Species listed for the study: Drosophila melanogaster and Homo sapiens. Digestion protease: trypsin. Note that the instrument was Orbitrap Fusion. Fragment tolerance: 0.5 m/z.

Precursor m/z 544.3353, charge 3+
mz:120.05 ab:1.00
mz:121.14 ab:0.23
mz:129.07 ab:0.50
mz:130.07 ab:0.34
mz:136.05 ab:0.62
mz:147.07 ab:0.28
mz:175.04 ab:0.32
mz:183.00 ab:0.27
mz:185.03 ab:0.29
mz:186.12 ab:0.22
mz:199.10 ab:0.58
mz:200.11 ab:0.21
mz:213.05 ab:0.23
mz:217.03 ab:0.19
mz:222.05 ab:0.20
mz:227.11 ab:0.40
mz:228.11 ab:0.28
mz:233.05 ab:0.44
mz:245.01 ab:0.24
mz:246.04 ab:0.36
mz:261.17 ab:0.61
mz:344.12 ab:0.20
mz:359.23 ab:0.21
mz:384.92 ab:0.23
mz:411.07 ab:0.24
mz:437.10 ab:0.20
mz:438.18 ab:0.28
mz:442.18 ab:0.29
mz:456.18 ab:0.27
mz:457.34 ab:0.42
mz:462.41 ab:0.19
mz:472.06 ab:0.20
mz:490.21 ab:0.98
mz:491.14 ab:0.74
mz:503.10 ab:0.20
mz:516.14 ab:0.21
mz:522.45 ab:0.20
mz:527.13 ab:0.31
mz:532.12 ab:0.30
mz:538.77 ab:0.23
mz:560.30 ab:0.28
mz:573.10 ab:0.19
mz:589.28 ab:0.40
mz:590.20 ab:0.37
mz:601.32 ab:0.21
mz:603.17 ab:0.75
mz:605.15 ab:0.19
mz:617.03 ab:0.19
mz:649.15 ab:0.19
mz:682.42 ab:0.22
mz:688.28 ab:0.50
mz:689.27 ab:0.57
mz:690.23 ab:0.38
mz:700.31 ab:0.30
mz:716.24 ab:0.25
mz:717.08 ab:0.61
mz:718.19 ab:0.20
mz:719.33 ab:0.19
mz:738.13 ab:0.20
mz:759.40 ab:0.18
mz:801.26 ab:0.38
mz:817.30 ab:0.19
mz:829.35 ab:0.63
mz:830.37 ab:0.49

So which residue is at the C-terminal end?
K (lysine).

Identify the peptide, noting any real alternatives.
KVDLFNIIVVPFVK (high)

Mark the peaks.
120.05: imm(F), 490.21: y4, 603.17: b5, 688.28: y6, 589.28: y5, 801.26: y7, 246.04: y2, 438.18: b4-18, 147.07: y1, 456.18: b4, 359.23: b6^2, 472.06: b8^2 or y4-18

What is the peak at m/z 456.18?
At m/z 456.18: b4, corresponding to the first 4 residues (KVDL), charge 1+.

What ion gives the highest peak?
The ion observed at m/z 120.05 is imm(F). It represents the immonium ion of phenylalanine.